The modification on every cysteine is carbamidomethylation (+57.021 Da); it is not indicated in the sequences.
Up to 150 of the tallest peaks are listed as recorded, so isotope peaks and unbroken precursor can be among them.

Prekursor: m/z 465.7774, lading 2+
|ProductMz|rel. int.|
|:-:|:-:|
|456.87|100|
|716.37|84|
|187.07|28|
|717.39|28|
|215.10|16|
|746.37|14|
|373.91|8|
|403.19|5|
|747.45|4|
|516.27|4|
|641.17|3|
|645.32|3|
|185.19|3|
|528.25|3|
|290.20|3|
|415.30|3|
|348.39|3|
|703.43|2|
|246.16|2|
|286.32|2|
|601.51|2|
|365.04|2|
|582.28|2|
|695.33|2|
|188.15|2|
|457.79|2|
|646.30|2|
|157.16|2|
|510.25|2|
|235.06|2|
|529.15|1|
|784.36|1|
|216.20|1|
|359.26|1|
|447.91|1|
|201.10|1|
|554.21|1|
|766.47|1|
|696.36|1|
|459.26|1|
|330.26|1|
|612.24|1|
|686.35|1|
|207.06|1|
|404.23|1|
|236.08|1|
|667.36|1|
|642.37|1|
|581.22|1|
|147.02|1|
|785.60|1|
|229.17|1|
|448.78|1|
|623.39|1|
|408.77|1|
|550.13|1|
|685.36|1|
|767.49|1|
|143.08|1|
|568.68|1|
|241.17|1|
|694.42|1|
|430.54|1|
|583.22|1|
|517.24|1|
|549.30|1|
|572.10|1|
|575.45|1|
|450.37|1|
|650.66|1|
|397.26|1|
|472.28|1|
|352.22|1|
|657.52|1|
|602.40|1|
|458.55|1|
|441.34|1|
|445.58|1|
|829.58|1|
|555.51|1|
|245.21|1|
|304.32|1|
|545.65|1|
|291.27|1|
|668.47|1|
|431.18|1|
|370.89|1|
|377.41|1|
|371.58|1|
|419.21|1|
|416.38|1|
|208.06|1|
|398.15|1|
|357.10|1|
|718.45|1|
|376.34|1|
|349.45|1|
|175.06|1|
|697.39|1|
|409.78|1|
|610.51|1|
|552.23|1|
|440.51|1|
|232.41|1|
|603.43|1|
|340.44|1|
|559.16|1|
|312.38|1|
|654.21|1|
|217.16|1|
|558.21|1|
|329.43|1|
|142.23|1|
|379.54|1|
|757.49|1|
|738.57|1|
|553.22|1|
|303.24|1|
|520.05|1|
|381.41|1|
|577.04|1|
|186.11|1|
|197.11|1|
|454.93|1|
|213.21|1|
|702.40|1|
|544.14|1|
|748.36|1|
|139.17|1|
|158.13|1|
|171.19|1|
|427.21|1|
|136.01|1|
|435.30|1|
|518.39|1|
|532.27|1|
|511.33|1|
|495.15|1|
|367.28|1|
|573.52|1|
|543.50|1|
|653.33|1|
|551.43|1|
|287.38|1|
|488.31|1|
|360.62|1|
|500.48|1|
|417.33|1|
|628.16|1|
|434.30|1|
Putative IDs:
1. TIDELIVK: 98%
Matched intensity: 68% | Order not shown by the fragments: E4-I6, V7-K8
What each peak is: 246.16 y2; 601.51 y5; 716.37 y6; 415.30 y7(2+); 215.10 b2; 187.07 a2; 456.87 p-H2O(2+); 602.40 y5 isotope; 717.39 y6 isotope

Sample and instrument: The sample was prepared from Magallana gigas. The proteins underwent trypsin digestion. Frag. method: CID. Low-resolution MS/MS; allow 0.5 m/z on fragment masses.